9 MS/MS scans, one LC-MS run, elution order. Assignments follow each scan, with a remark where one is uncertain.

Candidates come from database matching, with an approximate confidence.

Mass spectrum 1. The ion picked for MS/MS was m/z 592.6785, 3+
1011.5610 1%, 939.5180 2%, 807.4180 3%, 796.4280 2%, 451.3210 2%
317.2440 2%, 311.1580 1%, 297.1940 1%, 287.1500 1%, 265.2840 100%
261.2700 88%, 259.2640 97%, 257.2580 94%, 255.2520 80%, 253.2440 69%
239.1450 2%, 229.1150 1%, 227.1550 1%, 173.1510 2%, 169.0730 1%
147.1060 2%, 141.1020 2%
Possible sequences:
1. [TMTpro]-K[TMTpro]NENAC[Carbamidomethyl]K[TMTpro], 0.90
Molecular formula: C57[13C]21H133N15[15N]6O22S | Intensity explained: 1% | Cleavages seen: 2 of 6 | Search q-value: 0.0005 | Measured neutral mass: 1775.014 Da | Order taken from the database: K1-E3, N4-C6
Annotated peaks: {"y1": 451.3210, "y4": 796.4280}

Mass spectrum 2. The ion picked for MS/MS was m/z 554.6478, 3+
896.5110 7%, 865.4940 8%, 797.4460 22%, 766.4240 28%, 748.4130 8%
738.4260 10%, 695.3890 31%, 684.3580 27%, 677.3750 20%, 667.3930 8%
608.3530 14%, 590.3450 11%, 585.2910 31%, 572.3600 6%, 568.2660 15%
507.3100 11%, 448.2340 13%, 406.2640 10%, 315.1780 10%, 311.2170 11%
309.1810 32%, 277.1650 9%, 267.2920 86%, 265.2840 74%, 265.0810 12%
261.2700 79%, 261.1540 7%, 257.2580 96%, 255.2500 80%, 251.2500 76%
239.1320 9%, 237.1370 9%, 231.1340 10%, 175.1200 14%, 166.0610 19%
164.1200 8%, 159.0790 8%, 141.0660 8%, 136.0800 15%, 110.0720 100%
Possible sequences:
1. [TMTpro]-TTTSAVIVHC[Carbamidomethyl]LR, 0.99
Molecular formula: C65[13C]7H125N19[15N]2O21S | Intensity explained: 37% | Cleavages seen: 10 of 11 | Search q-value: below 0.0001 | Measured neutral mass: 1660.922 Da | Order taken from the database: C10-L11
Annotated peaks: {"Imm-H": 110.0720, "y1": 175.1200, "b1": 406.2640, "y3": 448.2340, "b2": 507.3100, "y4-NH3": 568.2660, "y4": 585.2910, "b3-H2O": 590.3450, "b3": 608.3530, "a4": 667.3930, "b4-H2O": 677.3750, "y5": 684.3580, "b4": 695.3890, "a5": 738.4260, "b5-H2O": 748.4130, "b5": 766.4240, "y6": 797.4460, "b6": 865.4940, "y7": 896.5110}

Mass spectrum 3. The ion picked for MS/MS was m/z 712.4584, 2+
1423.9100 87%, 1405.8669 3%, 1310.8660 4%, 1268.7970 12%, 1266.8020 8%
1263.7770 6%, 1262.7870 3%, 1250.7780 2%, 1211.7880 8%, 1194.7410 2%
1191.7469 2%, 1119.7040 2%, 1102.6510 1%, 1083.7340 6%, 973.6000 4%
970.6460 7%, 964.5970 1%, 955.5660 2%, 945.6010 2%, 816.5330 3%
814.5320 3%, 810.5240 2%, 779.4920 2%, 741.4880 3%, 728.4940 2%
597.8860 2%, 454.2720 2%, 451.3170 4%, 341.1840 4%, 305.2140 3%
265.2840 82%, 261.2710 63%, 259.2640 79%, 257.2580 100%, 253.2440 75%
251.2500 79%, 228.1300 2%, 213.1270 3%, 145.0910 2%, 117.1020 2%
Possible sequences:
1. [Acetyl]-AVQISK[TMTpro]K[TMTpro], 0.90
Molecular formula: C52[13C]14H116N12[15N]4O17 | Intensity explained: 20% | Cleavages seen: 5 of 6 | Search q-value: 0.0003 | Measured neutral mass: 1422.902 Da | Order taken from the database: S5-K6
Annotated peaks: {"b2": 213.1270, "cleaved tag": 305.2140, "b3": 341.1840, "y1": 451.3170, "b4": 454.2720, "y5-NH3²⁺": 597.8860, "a6": 945.6010, "y3": 970.6460, "b6": 973.6000, "y4": 1083.7340, "y5": 1211.7880, "y6": 1310.8660, "prec": 1423.9100}

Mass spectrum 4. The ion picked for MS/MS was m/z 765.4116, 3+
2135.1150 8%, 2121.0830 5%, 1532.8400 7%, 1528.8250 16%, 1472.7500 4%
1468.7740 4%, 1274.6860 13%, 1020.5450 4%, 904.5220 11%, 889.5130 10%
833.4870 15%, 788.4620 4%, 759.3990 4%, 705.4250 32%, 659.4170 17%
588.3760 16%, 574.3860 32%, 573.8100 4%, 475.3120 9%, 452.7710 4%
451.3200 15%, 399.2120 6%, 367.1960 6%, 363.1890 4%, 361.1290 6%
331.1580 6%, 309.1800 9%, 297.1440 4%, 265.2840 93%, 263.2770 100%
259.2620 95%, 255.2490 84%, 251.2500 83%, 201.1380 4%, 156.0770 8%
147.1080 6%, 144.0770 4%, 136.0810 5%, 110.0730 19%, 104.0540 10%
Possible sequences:
1. [TMTpro]-AVVMQAQNQMTEAHK[TMTpro], 0.99
Molecular formula: C85[13C]14H166N24[15N]4O29S2 | Intensity explained: 27% | Cleavages seen: 11 of 14 | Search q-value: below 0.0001 | Measured neutral mass: 2293.213 Da | Order taken from the database: A1-V2, Q7-Q9
Annotated peaks: {"Imm-M": 104.0540, "Imm-H": 110.0730, "y1": 451.3200, "b2": 475.3120, "b3": 574.3860, "y2": 588.3760, "y3": 659.4170, "b4": 705.4250, "prec-H2O³⁺": 759.3990, "y4": 788.4620, "b5": 833.4870, "y5": 889.5130, "b6": 904.5220, "y6": 1020.5450, "b9": 1274.6860}

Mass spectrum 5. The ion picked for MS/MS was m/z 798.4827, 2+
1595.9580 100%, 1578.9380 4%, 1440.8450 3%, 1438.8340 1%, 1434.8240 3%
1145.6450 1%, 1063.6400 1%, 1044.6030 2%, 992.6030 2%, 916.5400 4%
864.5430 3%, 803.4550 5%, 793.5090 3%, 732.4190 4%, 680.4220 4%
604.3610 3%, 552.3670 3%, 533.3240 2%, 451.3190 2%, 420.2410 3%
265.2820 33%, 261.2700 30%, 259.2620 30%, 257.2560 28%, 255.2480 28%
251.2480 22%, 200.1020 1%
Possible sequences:
1. [TMTpro]-DLAQALQTK[TMTpro], 0.90
Molecular formula: C58[13C]14H124N14[15N]4O21 | Intensity explained: 44% | Cleavages seen: 8 of 8 | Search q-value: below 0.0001 | Measured neutral mass: 1594.951 Da | Order taken from the database: none
Annotated peaks: {"b1": 420.2410, "y1": 451.3190, "b2": 533.3240, "y2": 552.3670, "b3": 604.3610, "y3": 680.4220, "b4": 732.4190, "y4": 793.5090, "b5": 803.4550, "y5": 864.5430, "b6": 916.5400, "y6": 992.6030, "b7": 1044.6030, "y7": 1063.6400, "b8": 1145.6450, "prec": 1595.9580}

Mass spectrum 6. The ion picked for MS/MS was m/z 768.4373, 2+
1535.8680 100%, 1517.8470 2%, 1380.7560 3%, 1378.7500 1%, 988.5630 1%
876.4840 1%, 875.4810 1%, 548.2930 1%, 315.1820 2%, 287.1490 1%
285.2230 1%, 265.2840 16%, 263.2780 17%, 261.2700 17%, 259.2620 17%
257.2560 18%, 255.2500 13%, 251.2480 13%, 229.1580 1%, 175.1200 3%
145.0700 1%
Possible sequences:
1. [TMTpro]-NELSGALTGLTR, 0.90
Molecular formula: C59[13C]7H115N17[15N]2O22 | Intensity explained: 4% | Cleavages seen: 3 of 11 | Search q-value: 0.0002 | Measured neutral mass: 1534.860 Da | Order taken from the database: N1-E2, S4-T11
Annotated peaks: {"y1": 175.1200, "b2": 548.2930, "y9": 875.4810, "y9 iso1": 876.4840, "y10": 988.5630}

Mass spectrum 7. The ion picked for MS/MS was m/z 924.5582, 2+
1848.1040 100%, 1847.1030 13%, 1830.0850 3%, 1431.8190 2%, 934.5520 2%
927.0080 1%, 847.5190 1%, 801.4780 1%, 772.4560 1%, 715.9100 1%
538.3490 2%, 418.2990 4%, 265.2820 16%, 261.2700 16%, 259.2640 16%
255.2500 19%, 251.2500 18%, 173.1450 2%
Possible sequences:
1. [TMTpro]-LPTGQLSGPEIK[TMTpro], 0.90
Molecular formula: C71[13C]14H144N16[15N]4O24 | Intensity explained: 50% | Cleavages seen: 4 of 11 | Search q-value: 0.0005 | Measured neutral mass: 1847.102 Da | Order taken from the database: P2-Q5, G8-K12
Annotated peaks: {"b1": 418.2990, "y11²⁺": 715.9100, "b5": 801.4780, "y5": 847.5190, "y6": 934.5520, "prec": 1848.1040}

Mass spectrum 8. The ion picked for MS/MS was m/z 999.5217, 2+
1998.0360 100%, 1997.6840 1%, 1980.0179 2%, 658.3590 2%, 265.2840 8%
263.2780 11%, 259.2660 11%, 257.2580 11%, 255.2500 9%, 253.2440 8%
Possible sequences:
1. [TMTpro]-AFQIEFANDQGAINR, 0.60
Measured neutral mass: 1997.029 Da
Annotated peaks: {"y6": 658.3590, "prec": 1998.0360}

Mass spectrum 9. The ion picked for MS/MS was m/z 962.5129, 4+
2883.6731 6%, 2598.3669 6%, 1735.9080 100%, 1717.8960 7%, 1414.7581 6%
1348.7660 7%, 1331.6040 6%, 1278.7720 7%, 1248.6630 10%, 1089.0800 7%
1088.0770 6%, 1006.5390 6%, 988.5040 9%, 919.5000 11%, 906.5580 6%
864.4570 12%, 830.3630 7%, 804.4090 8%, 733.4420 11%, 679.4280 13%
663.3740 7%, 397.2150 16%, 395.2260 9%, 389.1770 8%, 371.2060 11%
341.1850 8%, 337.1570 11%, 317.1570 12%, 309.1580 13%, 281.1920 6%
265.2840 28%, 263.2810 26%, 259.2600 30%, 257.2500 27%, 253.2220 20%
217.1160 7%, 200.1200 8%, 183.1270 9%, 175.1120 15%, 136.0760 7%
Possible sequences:
1. [TMTpro]-EVSLADSIEPAQGAPGALTPPENPTAQQIMQLLR, 0.60
Measured neutral mass: 3846.022 Da
Annotated peaks: {"b4": 733.4420, "b6": 919.5000, "b7": 1006.5390, "y20²⁺": 1088.0770, "b9": 1248.6630, "y15-H2O": 1717.8960, "y15": 1735.9080}

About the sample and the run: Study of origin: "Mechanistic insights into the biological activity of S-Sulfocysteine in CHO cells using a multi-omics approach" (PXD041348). The sample was obtained from Cricetulus griseus. The sample: run type: fraction series; strain: CHO-K1 GS; material: cells; extract: tryptic peptides, high pH reversed-phase fraction; fraction: fraction 3. Protease for the digest: trypsin. Instrument used: timsTOF Pro.